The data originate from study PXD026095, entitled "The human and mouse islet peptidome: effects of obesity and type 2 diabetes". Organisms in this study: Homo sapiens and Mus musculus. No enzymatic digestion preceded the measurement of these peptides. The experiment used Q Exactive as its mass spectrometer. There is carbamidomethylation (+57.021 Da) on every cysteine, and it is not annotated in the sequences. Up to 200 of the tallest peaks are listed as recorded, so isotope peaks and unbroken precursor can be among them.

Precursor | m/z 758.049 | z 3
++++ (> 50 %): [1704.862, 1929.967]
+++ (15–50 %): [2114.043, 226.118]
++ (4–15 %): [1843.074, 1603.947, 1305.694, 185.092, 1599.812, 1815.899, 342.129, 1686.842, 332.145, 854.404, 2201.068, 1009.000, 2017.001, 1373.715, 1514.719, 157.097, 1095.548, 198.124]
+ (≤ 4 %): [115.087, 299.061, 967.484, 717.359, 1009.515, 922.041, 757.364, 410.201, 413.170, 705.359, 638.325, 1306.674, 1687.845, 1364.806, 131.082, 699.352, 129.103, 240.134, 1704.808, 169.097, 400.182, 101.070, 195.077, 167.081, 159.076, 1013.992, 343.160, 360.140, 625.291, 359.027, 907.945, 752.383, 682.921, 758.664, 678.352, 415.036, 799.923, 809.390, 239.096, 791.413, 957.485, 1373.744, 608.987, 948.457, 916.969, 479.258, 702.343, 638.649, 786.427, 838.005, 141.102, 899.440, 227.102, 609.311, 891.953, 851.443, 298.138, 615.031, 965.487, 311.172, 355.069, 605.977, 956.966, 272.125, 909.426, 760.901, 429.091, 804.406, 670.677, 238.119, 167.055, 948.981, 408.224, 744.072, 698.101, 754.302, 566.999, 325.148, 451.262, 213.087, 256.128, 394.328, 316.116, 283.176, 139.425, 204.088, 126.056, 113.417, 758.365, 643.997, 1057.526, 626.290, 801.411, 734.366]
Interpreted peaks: [(1704.862, "y15+"), (1929.967, "y17+"), (2114.043, "y19+"), (226.118, "internal-PQ"), (1305.694, "y11+"), (185.092, "internal-SP"), (1815.899, "y16-NH3+"), (1686.842, "y15-H2O+"), (332.145, "y3+"), (854.404, "y7+"), (2201.068, "y20+"), (1009.000, "y18++"), (2017.001, "y18+"), (157.097, "internal-SP-CO"), (1095.548, "y9+"), (198.124, "internal-PQ-CO"), (967.484, "y8+"), (717.359, "y6+"), (410.201, "internal-PSPQ"), (705.359, "y19+++"), (1687.845, "y15-H2O+ M+1"), (131.082, "a2+"), (699.352, "y6-H2O+"), (400.182, "internal-QPSS"), (101.070, "immonium Q"), (167.081, "internal-SP-H2O"), (159.076, "b2+"), (343.160, "b4+"), (625.291, "internal-PQPSSQ"), (907.945, "y16-H2O++"), (752.383, "precursor-NH3+++"), (916.969, "y16++"), (227.102, "internal-PE"), (965.487, "y17++"), (956.966, "y17-NH3++"), (272.125, "internal-SPS"), (760.901, "y13++"), (804.406, "y14++"), (238.119, "b3-H2O+"), (325.148, "b4-H2O+"), (256.128, "b3+"), (1057.526, "y19++"), (626.290, "internal-PQPSSQ M+1"), (734.366, "y20+++")]
Call: ASPSPQPSSQPLQIHRQTPES
Estimated probability: 99%
Next best: none
Molecular formula: C96H154N30O34
Matched intensity: 71%
Bond coverage: 14 of 20
Source protein: Echinoderm microtubule-associated protein-like 4 (EML4, Q9HC35)
Organism: Homo sapiens
Order not fixed by the main ion series: S9-Q10, P11-L12, R16-T18, P19-S21